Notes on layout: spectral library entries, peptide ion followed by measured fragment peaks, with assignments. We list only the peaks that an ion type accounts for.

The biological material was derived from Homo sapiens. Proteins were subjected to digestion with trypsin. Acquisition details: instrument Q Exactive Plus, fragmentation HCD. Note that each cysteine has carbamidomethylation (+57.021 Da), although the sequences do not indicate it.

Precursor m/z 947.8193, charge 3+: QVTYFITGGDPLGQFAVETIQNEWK
(200.140 : 41) a2
(228.134 : 44) b2
(311.172 : 23) b3-18
(329.183 : 21) b3
(331.124 : 19) int TGGD
(333.193 : 27) y2
(396.225 : 29) int PLGQ
(475.223 : 25) b4-17
(576.279 : 48) y4
(622.289 : 23) b5-17
(639.310 : 25) b5
(686.321 : 29) y5-18
(687.315 : 27) y5-17
(704.332 : 50) y5
(735.377 : 23) b6-17
(752.401 : 31) b6
(817.420 : 28) y6
(918.472 : 58) y7
(1047.512 : 100) y8
(1082.512 : 57) b10
(1146.582 : 74) y9
(1217.620 : 66) y10
(1549.780 : 21) y13
How sure: 0.90

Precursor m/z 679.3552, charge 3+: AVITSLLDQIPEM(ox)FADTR
(143.118 : 37) a2
(171.113 : 34) b2
(175.119 : 20) y1
(276.167 : 70) y2
(284.162 : 11) int ITS-18
(284.198 : 11) b3
(302.171 : 7) int ITS
(342.203 : 11) int LLD
(357.177 : 18) int LDQ
(374.137 : 10) int PEM(ox)
(385.246 : 11) b4
(415.255 : 6) int ITSL
(454.267 : 16) b5-18
(459.720 : 9) y8-64^2
(491.719 : 51) y8^2
(567.350 : 16) b6-18
(585.362 : 13) b6
(609.299 : 13) y5
(692.336 : 10) y6-64
(707.273 : 10) int PEM(ox)FAD
(756.332 : 13) y6
(813.477 : 7) b8
(918.431 : 67) y8-64
(982.430 : 100) y8
How sure: 0.99

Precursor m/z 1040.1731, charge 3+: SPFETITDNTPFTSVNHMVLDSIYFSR
(245.127 : 25) y2-17
(277.118 : 14) int FE
(314.149 : 18) b3-18
(332.161 : 45) b3
(374.171 : 31) int PFE
(433.208 : 21) a4
(461.203 : 63) b4
(475.219 : 16) int PFET
(544.239 : 46) b5-18
(562.252 : 45) b5
(572.281 : 20) y4
(657.324 : 32) b6-18
(675.333 : 21) b6
(772.401 : 56) y6
(887.432 : 23) y7
(998.490 : 15) y17-17^2
(1000.509 : 46) y8
(1006.999 : 77) y17^2
(1034.171 : 16) p-18^3
(1057.527 : 15) y18^2
(1099.574 : 37) y9
(1105.539 : 13) y19-18^2
(1106.517 : 16) b10
(1114.545 : 32) y19^2
(1172.057 : 22) y20^2
(1172.551 : 36) y20^2+i
(1214.074 : 19) y21-17^2
(1214.583 : 32) y21-17^2+i
(1222.589 : 100) y21^2
(1230.624 : 32) y10
(1270.625 : 12) y22-17^2
(1279.135 : 35) y22^2
(1321.149 : 16) y23-17^2
(1329.657 : 39) y23^2
(1367.672 : 24) y11
(1394.174 : 19) y24^2
(1467.712 : 20) y25^2
(1481.732 : 34) y12
(2013.000 : 27) y17
How sure: 0.99

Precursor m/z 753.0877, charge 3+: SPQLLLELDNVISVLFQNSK
(234.145 : 12) y2
(348.189 : 30) y3
(426.236 : 12) b4
(459.220 : 11) y4-17
(476.242 : 24) y4
(539.320 : 44) b5
(623.315 : 73) y5
(652.403 : 30) b6
(736.397 : 46) y6
(781.442 : 27) b7
(794.416 : 100) y14-18^2
(894.528 : 21) b8
(922.501 : 94) y8
(1035.586 : 55) y9
(1123.584 : 41) b10
(1222.656 : 28) b11
How sure: 0.99